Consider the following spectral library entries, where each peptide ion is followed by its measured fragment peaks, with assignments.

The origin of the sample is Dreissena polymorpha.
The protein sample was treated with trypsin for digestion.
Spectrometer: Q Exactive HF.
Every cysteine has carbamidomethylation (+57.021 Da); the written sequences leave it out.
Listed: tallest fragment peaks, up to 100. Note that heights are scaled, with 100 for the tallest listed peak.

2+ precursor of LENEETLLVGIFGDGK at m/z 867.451
    120.081/14 "F immonium"
    129.102/25 "y1-H2O"
    130.065/4
    130.086/7 "y1-NH3"
    133.043/5
    136.075/11
    142.122/4
    143.117/5
    147.113/14 "y1"
    159.091/4
    169.134/15
    171.113/2
    175.118/4
    183.113/4
    185.128/2
    185.165/4
    186.124/1 "y2-H2O"
    187.144/100
    197.128/11
    199.180/2
    201.123/12
    202.082/2
    204.081/2
    204.135/9 "y2"
    215.116/1
    215.139/40 "a2"
    216.098/5
    217.082/2
    226.082/4
    227.176/4
    229.118/3
    232.074/2
    234.123/6
    242.186/4
    243.134/12 "b2"
    244.092/9
    246.181/4
    260.107/2
    262.118/4
    298.211/2
    301.097/3
    304.131/1
    312.155/2
    319.107/4
    319.162/2 "y3"
    326.169/2 "int(ETL-H2O)"
    330.165/5
    333.122/2
    338.096/2
    343.185/2
    343.234/36
    344.181/14 "int(ETL)"
    355.125/3 "int(ENE-H2O)"
    357.175/5 "b3"
    361.186/2
    371.137/6
    373.135/5 "int(ENE)"
    376.183/11 "y4"
    389.148/4
    414.217/4
    432.190/1
    442.205/6
    442.300/5
    443.246/2
    456.171/2
    486.221/2 "b4"
    513.281/2
    523.251/22 "y5"
    541.278/10
    586.329/5
    589.300/2
    605.283/2
    637.336/1
    672.324/4
    683.327/1
    692.274/2
    693.355/25 "y7"
    698.310/2 "b6-H2O"
    701.334/2
    702.368/2
    792.428/16 "y8"
    793.420/6
    800.412/6
    811.394/2 "b7-H2O"
    812.369/2 "b7-NH3"
    829.400/2 "b7"
    883.506/14
    905.513/13 "y9"
    913.498/2
    1014.537/10
    1018.597/6 "y10"
    1093.520/2
    1094.535/2
    1119.640/9 "y11"
    1129.577/2
    1142.645/7
    1248.677/5 "y12"
    1377.736/2 "y13"
    1471.790/5
    1584.871/2
ID confidence: 0.99

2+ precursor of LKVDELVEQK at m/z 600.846
    84.045/2 "E-H2O immonium"
    84.081/18 "K-NH3 immonium"
    86.097/15 "L/I immonium"
    101.071/1 "Q immonium"
    101.108/1 "K immonium"
    110.072/3
    129.102/100 "y1-H2O"
    130.086/6 "y1-NH3"
    133.043/2
    136.076/1
    143.118/2
    147.113/10 "y1"
    175.119/2
    183.149/2
    197.165/3
    201.124/5
    213.217/3
    215.102/2
    225.160/3 "b2-NH3"
    229.118/4
    239.151/3
    240.135/3
    242.186/12 "b2"
    245.077/2
    256.165/5
    257.160/6 "y2-H2O"
    258.110/2
    258.145/9 "y2-NH3"
    260.197/3
    262.085/3
    266.162/1
    275.170/7 "y2"
    284.172/4
    286.140/4
    290.080/2
    341.254/5 "b3"
    344.145/5 "int(VDE)"
    358.160/6 "int(DEL)"
    369.178/3
    386.204/8 "y3-H2O"
    404.214/7 "y3"
    457.229/8 "int(VDEL)"
    496.255/2
    503.282/6 "y4"
    535.796/2
    544.304/8 "y9 2+"
    556.301/2
    585.327/1 "b5"
    586.274/2
    616.366/4 "y5"
    652.322/2
    698.412/1 "b6"
    745.406/4 "y6"
    797.471/1 "b7"
    827.472/4
    860.434/13 "y7"
    910.429/3
    912.570/3
    913.557/2
    940.556/3
    941.532/2
    942.491/2
    959.504/24 "y8"
ID confidence: 0.99